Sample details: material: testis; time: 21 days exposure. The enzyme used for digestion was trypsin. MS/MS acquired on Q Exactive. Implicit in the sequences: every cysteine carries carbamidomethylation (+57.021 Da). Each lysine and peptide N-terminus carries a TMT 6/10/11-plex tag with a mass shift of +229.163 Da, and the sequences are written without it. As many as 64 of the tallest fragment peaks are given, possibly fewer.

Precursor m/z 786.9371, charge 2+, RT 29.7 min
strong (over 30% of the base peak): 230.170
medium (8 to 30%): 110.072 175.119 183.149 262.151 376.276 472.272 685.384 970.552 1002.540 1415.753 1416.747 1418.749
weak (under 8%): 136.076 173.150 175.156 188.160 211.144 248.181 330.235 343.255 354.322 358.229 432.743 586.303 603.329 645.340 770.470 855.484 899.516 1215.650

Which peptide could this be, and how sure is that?
- QNVNLTAPIMSR - 0.99

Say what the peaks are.
175.119 -> y1, 262.151 -> y2, 603.329 -> y5, 1002.540 -> y9, 1215.650 -> y11, 358.229 -> b1, 472.272 -> b2, 685.384 -> b4, 899.516 -> b6, 970.552 -> b7, 586.303 -> y5-NH3, 330.235 -> a1, 230.170 -> intact tag

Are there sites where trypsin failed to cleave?
Missed cleavages: none.

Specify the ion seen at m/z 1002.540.
Ion y9 is the peak at m/z 1002.540: the last 9 residues (NLTAPIMSR), charge 1+.

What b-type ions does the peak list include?
b1, b2, b4, b6 and b7.